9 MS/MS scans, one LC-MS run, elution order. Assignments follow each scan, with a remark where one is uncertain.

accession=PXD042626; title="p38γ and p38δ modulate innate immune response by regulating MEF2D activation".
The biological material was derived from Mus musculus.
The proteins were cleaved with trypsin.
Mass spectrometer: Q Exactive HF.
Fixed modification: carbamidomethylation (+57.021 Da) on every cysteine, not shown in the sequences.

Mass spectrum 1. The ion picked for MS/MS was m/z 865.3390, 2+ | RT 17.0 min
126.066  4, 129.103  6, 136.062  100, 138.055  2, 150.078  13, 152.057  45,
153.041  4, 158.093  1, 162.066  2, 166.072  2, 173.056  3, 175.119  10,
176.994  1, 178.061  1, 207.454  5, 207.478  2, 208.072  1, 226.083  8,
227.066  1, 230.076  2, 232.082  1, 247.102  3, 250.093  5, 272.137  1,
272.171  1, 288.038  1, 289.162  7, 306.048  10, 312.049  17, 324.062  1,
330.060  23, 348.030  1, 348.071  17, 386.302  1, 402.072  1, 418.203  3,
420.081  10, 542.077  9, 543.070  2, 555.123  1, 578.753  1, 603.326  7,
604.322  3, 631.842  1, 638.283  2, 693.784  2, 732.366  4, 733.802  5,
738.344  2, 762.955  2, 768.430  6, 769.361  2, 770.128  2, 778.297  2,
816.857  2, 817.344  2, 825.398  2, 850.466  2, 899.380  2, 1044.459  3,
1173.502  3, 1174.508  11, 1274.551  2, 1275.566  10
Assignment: DGGQTES[+79.9663]NEEGKENR [fair] / DGGQT[+79.9663]ESNEEGKENR [speculative]
Same sequence; the site is what is uncertain.
Measured neutral mass: 1728.663 Da
Peak labels (top candidate): 175.12 y1 +R; 289.16 y2 +N; 418.20 y3 +E; 603.33 y5 +GK; 732.37 y6 +E; 173.06 b2 +DG; 230.08 b3 +G; 158.09 y1-NH3; 272.14 y2-NH3; 1044.46 y9-H3PO4; 1173.50 y10-H3PO4; 1274.55 y11-H3PO4

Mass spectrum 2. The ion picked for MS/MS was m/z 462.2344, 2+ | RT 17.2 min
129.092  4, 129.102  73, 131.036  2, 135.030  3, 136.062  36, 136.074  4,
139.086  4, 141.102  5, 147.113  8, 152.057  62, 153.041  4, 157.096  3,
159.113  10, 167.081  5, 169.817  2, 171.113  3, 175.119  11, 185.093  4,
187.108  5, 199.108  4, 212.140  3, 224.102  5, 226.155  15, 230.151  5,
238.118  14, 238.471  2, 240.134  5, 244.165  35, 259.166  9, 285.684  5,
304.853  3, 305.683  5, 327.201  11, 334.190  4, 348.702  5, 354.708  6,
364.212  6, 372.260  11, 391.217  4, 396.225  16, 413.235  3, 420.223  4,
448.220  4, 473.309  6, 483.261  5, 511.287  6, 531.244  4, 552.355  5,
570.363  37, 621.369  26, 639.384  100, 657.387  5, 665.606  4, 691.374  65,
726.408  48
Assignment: VSS[+79.9663]PTKPK [good] / VS[+79.9663]SPTKPK [speculative]
Same sequence; the site is what is uncertain.
Elemental formula: C37H67N10O15P; Precursor error: +1.9 ppm; Measured neutral mass: 922.454 Da; Order not fixed by the main ion series: V1-S2
Peak labels (top candidate): 147.11 y1 +K; 244.17 y2 +P; 372.26 y3 +K; 473.31 y4 +T; 570.36 y5 +P; 285.68 y5^2+; 187.11 b2 +VS; 129.10 y1-H2O; 226.16 y2-H2O; 552.36 y5-H2O; 639.38 y6-H3PO4; 726.41 y7-H3PO4; 159.11 a2; 327.20 internal PTK

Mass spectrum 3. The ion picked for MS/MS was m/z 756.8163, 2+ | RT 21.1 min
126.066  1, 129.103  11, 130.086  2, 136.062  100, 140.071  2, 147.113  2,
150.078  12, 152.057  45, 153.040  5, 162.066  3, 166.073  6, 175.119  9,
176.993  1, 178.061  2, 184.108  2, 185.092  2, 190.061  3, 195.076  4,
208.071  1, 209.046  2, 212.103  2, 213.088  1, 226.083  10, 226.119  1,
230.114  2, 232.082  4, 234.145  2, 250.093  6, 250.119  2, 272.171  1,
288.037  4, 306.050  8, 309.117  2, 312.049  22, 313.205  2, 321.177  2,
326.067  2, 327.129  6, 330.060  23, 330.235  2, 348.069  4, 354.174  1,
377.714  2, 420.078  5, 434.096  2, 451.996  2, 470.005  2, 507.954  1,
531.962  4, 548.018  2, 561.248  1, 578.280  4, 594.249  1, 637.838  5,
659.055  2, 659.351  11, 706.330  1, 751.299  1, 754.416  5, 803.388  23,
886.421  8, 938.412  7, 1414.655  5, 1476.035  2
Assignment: QTDPST[+79.9663]PQQESSK [fair] / QTDPS[+79.9663]TPQQESSK [speculative]
Same sequence; the site is what is uncertain.
From protein: Cyclin-dependent kinase 13 (Cdk13, Q69ZA1); Location: 1142-1154; Measured neutral mass: 1511.618 Da
Peak labels (top candidate): 147.11 y1 +K; 234.15 y2 +S; 321.18 y3 +S; 578.28 y5 +QE; 706.33 y6 +Q; 803.39 y7 +P; 230.11 b2 +QT; 129.10 y1-H2O; 130.09 y1-NH3; 561.25 y5-NH3; 886.42 y8-H3PO4; 212.10 b2-H2O; 213.09 b2-NH3; 327.13 b3-H2O

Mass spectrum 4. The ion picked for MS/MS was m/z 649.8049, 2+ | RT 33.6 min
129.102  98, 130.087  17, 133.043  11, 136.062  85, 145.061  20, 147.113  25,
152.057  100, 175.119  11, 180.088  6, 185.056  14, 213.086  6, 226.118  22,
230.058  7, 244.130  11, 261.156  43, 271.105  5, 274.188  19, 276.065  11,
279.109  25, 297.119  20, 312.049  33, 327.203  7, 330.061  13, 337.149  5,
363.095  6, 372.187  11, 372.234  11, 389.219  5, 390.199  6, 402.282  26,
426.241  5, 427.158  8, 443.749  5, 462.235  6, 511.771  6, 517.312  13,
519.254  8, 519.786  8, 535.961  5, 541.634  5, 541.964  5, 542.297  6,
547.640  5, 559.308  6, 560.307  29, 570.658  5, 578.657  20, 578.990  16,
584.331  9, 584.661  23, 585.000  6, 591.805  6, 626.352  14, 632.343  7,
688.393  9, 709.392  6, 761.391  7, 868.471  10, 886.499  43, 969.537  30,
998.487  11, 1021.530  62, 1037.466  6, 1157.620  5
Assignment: GSST[+79.9663]PTKGIENK [good] / GSS[+79.9663]TPTKGIENK [speculative]
Same sequence; the site is what is uncertain.
Elemental formula: C50H88N15O23P; Precursor error: +2.9 ppm; From protein: C-Jun-amino-terminal kinase-interacting protein 4 (Spag9, Q58A65); Location: 362-373; Measured neutral mass: 1297.595 Da; Order not fixed by the main ion series: G1-S2, S3-T4, P5-T6, G8-I9
Peak labels (top candidate): 147.11 y1 +K; 261.16 y2 +N; 390.20 y3 +E; 560.31 y5 +GI; 688.39 y6 +K; 886.50 y8 +PT; 443.75 y8^2+; 145.06 b2 +GS; 129.10 y1-H2O; 130.09 y1-NH3; 244.13 y2-NH3; 372.19 y3-H2O; 542.30 y5-H2O; 969.54 y9-H3PO4; 327.20 internal PTK; 626.35 internal PTKGIE

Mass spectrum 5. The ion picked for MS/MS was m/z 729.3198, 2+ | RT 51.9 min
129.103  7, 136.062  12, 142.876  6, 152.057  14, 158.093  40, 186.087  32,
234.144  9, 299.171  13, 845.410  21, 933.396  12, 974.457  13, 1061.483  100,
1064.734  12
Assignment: NALSEDS[+79.9663]VGRDSK [fair] / NALSEDSVGRDS[+79.9663]K [speculative]
Same sequence; the site is what is uncertain.
From protein: C5a anaphylatoxin chemotactic receptor 1 (C5ar1, P30993); Location: 322-334; Measured neutral mass: 1456.625 Da
Peak labels (top candidate): 234.14 y2 +SK; 186.09 b2 +NA; 299.17 b3 +L; 129.10 y1-H2O; 845.41 y8-H3PO4; 974.46 y9-H3PO4; 1061.48 y10-H3PO4; 158.09 a2

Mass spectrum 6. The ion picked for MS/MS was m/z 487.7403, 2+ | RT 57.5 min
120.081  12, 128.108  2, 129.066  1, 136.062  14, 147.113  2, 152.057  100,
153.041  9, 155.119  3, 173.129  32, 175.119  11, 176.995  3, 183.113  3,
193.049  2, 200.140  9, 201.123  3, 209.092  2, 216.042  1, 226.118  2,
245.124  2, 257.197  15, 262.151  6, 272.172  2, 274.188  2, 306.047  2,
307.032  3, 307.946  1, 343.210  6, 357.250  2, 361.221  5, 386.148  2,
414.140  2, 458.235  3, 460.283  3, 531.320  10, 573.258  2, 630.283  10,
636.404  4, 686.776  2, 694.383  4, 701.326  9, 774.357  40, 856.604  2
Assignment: TVY[+79.9663]AVVSR [firm]
Elemental formula: C40H68N11O15P; Precursor error: +2.7 ppm; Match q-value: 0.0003; From protein: SLAM family member 5 (Cd84, Q18PI6); Location: 263-270; Measured neutral mass: 973.466 Da; Order not fixed by the main ion series: T1-V2
Peak labels: 175.12 y1 +R; 262.15 y2 +S; 361.22 y3 +V; 460.28 y4 +V; 531.32 y5 +A; 774.36 y6 +Y[+79.9663]; 201.12 b2 +TV; 245.12 y2-NH3; 343.21 y3-H2O; 183.11 b2-H2O; 173.13 a2; 414.14 internal VY[+79.9663]A; 216.04 immonium Y(ph)

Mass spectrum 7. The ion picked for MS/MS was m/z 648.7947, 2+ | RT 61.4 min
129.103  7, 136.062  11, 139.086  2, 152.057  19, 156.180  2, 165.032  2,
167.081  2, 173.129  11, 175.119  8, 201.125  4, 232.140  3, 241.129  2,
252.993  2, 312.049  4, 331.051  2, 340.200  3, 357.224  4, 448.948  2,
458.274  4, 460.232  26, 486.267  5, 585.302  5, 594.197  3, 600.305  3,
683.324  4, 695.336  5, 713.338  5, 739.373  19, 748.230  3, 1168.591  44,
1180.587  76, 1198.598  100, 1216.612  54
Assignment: SLREPSS[+79.9663]PMGR [good] / SLREPS[+79.9663]SPMGR [speculative]
Same sequence; the site is what is uncertain.
Elemental formula: C49H86N17O20PS; Precursor error: +4.2 ppm; From protein: DENN domain-containing protein 4B (Dennd4b, Q3U1Y4); Location: 945-955; Measured neutral mass: 1295.575 Da; Order not fixed by the main ion series: S1-L2, P5-S7, P8-M9
Peak labels (top candidate): 175.12 y1 +R; 232.14 y2 +G; 460.23 y4 +PM; 201.13 b2 +SL; 357.22 b3 +R; 486.27 b4 +E; 713.34 y7-H3PO4; 340.20 b3-NH3; 739.37 b7-H3PO4; 173.13 a2; 458.27 a4

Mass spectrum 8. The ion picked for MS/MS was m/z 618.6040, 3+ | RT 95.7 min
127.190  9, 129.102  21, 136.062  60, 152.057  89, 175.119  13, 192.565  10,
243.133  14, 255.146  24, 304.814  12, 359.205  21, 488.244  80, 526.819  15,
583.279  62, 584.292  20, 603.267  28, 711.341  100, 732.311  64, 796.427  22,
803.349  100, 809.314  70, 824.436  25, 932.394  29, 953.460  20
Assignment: S[+79.9663]RDLEQLEAEDESPR [firm]
Elemental formula: C71H117N22O34P; Precursor error: +3.3 ppm; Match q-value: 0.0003; From protein: Active breakpoint cluster region-related protein (Abr, A0A571BG95); Location: 284-298; Measured neutral mass: 1852.790 Da; Order not fixed by the main ion series: S1-Q6, S13-P14
Peak labels: 175.12 y1 +R; 359.21 y3 +SP; 488.24 y4 +E; 603.27 y5 +D; 732.31 y6 +E; 803.35 y7 +A; 932.39 y8 +E; 809.31 b6; 255.15 y2-NH3; 583.28 b5-H3PO4; 711.34 b6-H3PO4; 824.44 b7-H3PO4; 953.46 b8-H3PO4; 243.13 internal LE

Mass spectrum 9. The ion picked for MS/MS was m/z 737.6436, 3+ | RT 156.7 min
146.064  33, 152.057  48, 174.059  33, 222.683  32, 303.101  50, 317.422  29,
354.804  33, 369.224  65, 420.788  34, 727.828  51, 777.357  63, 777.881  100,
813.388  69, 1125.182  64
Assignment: [+42.0106]-MEADAVS[+79.9663]EAEAMAEERPPR [good]
Elemental formula: C86H140N25O37PS2; Precursor error: +3.1 ppm; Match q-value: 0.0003; From protein: DENN domain containing 4B (Dennd4b, A0A0R4J172); Location: 1-19; Measured neutral mass: 2209.909 Da; Order not fixed by the main ion series: A3-R16, P17-R19
Peak labels: 369.22 y3 +PPR; 174.06 b1 +[+42.0106]-M; 303.10 b2 +E; 727.83 y13-H3PO4^2+; 777.36 y14-H3PO4^2+; 146.06 a1